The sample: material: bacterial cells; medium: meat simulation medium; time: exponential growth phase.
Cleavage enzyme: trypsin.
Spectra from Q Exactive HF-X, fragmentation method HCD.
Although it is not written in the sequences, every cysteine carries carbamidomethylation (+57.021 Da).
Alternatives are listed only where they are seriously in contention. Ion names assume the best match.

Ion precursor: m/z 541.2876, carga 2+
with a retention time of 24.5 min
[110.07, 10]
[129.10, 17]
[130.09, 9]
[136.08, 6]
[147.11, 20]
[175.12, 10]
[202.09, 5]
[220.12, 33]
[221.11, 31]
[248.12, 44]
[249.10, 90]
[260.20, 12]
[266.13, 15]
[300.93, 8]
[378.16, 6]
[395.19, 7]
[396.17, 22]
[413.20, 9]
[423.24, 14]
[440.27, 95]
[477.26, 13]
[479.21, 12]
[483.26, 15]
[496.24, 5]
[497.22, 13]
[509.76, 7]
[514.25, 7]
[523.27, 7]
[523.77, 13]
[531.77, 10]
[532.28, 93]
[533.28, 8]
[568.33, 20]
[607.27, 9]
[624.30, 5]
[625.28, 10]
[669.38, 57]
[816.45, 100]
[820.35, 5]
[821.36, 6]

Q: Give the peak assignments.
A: 175.12 is y1+ +R; 440.27 is y4+ +PPA; 568.33 is y5+ +Q; 669.38 is y6+ +T; 816.45 is y7+ +F; 477.26 is y8++ +H; 266.13 is b2+ +QH; 413.20 is b3+ +F; 514.25 is b4+ +T; 423.24 is y4-NH3+; 248.12 is b2-H2O+; 249.10 is b2-NH3+; 395.19 is b3-H2O+; 396.17 is b3-NH3+; 496.24 is b4-H2O+; 497.22 is b4-NH3+; 624.30 is b5-H2O+; 625.28 is b5-NH3+; 532.28 is precursor-H2O++; 110.07 is imm(H)

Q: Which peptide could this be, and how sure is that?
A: QHFTQPPAR
Chance of being right: 99%
Lower-ranked matches: none